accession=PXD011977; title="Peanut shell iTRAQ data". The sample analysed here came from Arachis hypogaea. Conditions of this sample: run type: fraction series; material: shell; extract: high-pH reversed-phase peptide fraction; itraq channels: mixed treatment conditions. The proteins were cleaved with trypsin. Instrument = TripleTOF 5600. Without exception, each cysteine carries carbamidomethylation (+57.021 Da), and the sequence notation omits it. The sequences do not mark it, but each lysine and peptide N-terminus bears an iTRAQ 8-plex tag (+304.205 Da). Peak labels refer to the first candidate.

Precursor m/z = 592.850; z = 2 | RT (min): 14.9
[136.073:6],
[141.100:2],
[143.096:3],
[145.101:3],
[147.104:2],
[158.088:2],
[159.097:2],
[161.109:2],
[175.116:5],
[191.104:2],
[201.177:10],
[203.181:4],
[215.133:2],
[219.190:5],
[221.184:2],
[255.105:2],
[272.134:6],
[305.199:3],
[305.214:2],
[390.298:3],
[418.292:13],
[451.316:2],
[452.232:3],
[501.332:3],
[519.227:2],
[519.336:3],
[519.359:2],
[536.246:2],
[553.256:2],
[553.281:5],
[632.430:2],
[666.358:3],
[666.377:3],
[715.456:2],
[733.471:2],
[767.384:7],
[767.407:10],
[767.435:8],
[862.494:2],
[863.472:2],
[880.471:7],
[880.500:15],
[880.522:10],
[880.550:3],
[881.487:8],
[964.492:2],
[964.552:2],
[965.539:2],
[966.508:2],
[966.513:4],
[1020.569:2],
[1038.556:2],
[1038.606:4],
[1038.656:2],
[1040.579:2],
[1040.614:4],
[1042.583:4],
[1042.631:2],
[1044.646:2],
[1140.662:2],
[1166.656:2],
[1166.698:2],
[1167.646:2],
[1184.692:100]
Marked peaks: {"y1 +R": 175.12, "y3 +YN": 452.23, "y4 +T": 553.28, "y5 +L": 666.36, "y6 +T": 767.41, "b1 +L": 418.29, "b2 +T": 519.34, "b3 +L": 632.43, "b4 +T": 733.47, "y2-NH3": 272.13, "y4-NH3": 536.25, "b2-H2O": 501.33, "b4-H2O": 715.46, "a1": 390.30, "prec": 1184.69, "immonium Y": 136.07, "cleaved tag": 305.21}
Proposed peptide: LTLTYNR [99%]
Mods: only the fixed ones
Chemical formula: C46[13C]7H89N14[15N]O15
Calculated monoisotopic mass: 1183.6868 Da
Intensity explained: 51%
Bond coverage: 5 of 6